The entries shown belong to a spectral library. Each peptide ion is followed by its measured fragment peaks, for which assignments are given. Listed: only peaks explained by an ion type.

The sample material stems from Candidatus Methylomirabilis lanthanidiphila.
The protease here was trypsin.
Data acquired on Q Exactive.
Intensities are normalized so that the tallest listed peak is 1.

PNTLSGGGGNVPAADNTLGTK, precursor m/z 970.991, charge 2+
MZ=129.100; i=0.05; annotation=y1-H2O+
MZ=147.112; i=0.08; annotation=y1+
MZ=184.107; i=0.05; annotation=a2+
MZ=212.103; i=0.30; annotation=b2+
MZ=216.097; i=0.04; annotation=int(NT)
MZ=295.140; i=0.15; annotation=b3-H2O+
MZ=305.181; i=0.14; annotation=y3+
MZ=313.150; i=0.36; annotation=b3+
MZ=355.161; i=0.04; annotation=int(PAAD)
MZ=408.223; i=0.06; annotation=b4-H2O+
MZ=418.267; i=0.05; annotation=y4+
MZ=426.232; i=0.04; annotation=b4+
MZ=519.313; i=0.05; annotation=y5+
MZ=633.356; i=0.15; annotation=y6+
MZ=666.315; i=0.04; annotation=b8-H2O+
MZ=724.332; i=0.04; annotation=b9-NH3+
MZ=748.382; i=0.08; annotation=y7+
MZ=819.421; i=0.08; annotation=y8+
MZ=937.439; i=0.05; annotation=b11-NH3+
MZ=987.509; i=1.00; annotation=y10+
MZ=1086.573; i=0.09; annotation=y11+
MZ=1314.674; i=0.05; annotation=y14+
MZ=1371.683; i=0.04; annotation=y15+
MZ=1428.698; i=0.19; annotation=y16+
MZ=1515.736; i=0.27; annotation=y17+
Probability correct: 0.99